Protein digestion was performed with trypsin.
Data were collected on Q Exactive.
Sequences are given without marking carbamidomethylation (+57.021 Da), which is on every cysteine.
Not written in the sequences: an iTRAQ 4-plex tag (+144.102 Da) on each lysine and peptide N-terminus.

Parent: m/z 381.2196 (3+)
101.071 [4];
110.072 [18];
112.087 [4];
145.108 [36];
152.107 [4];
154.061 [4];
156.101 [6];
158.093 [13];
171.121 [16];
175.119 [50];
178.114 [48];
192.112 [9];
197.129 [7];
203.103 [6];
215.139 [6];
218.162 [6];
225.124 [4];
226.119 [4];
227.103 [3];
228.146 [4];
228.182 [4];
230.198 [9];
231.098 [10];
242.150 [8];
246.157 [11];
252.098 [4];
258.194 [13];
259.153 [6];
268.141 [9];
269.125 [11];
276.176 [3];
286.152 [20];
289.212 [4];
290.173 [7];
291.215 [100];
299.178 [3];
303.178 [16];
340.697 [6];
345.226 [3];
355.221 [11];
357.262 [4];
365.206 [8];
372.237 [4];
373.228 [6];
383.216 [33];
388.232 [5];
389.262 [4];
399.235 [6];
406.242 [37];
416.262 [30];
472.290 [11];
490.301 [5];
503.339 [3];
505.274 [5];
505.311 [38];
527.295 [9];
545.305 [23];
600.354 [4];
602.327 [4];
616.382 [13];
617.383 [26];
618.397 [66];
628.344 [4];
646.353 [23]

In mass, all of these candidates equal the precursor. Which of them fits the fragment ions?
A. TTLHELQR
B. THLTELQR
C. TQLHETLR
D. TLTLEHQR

Candidate B: THLTELQR.

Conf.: confident, 99%
Marked peaks:
ion	m/z
immonium Q	101.07
immonium H	110.07
immonium R-17	112.09
cleaved tag	145.11
y(1)-17	158.09
y(1)	175.12
b(2)^2	192.11
a(1)	218.16
b(1)	246.16
y(2)-17	286.15
b(4)-18^2	290.17
b(4)^2	299.18
y(2)	303.18
a(2)	355.22
b(2)-18	365.21
b(2)	383.22
y(3)-17	399.24
y(3)	416.26
y(4)-18	527.30
y(4)	545.31
y(5)-18	628.34
y(5)	646.35